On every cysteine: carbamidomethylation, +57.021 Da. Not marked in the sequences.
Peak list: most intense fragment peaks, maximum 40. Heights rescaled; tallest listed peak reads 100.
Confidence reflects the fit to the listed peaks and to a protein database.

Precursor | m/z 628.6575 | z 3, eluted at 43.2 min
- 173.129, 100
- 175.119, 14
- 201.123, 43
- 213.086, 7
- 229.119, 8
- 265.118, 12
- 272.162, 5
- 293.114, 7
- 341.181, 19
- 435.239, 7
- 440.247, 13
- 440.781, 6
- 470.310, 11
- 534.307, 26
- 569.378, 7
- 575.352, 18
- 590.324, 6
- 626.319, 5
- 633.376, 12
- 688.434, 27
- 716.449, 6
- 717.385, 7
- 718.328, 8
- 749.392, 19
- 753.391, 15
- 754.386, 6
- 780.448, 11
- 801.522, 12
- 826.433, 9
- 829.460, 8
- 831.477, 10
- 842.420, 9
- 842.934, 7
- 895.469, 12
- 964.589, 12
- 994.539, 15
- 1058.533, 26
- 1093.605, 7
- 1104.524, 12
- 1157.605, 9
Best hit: SLADPDKVYN[Deamidated]FIVM[Oxidation]VR
Confidence in the match: 0.98
Could also be: none in contention
Modifications: deamidation on N10 and oxidation on M14; Elemental formula: C85H134N20O26S; Calculated mass: 1882.9499 Da; Precursor mass error: +0.4 ppm; Backbone bonds with an ion: 9 of 15; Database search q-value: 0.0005; Protein: Glutathione S-transferase (GSTU4, F8UV60); Location: 198-213
Identified fragments:
- 173.129, 100 a(2)
- 175.119, 14 y(1)
- 201.123, 43 b(2)
- 213.086, 7 internal DP
- 229.119, 8 unassigned
- 265.118, 12 unassigned
- 272.162, 5 b(3)
- 293.114, 7 unassigned
- 341.181, 19 internal PDK
- 435.239, 7 unassigned
- 440.247, 13 unassigned
- 440.781, 6 unassigned
- 470.310, 11 unassigned
- 534.307, 26 unassigned
- 569.378, 7 y(5)-CH4SO
- 575.352, 18 unassigned
- 590.324, 6 unassigned
- 626.319, 5 unassigned
- 633.376, 12 y(5)
- 688.434, 27 unassigned
- 716.449, 6 y(6)-CH4SO
- 717.385, 7 unassigned
- 718.328, 8 unassigned
- 749.392, 19 y(12)^2
- 753.391, 15 unassigned
- 754.386, 6 unassigned
- 780.448, 11 y(6)
- 801.522, 12 unassigned
- 826.433, 9 b(8)
- 829.460, 8 unassigned
- 831.477, 10 y(7)-CH4SO
- 842.420, 9 y(14)^2
- 842.934, 7 unassigned
- 895.469, 12 y(7)
- 964.589, 12 unassigned
- 994.539, 15 y(8)-CH4SO
- 1058.533, 26 y(8)
- 1093.605, 7 y(9)-CH4SO
- 1104.524, 12 b(10)
- 1157.605, 9 y(9)

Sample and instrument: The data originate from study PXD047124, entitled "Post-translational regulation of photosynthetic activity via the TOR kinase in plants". Origin (species): Nicotiana benthamiana. Cleavage enzyme: trypsin. For these measurements the instrument was Q Exactive and fragmentation was done by HCD.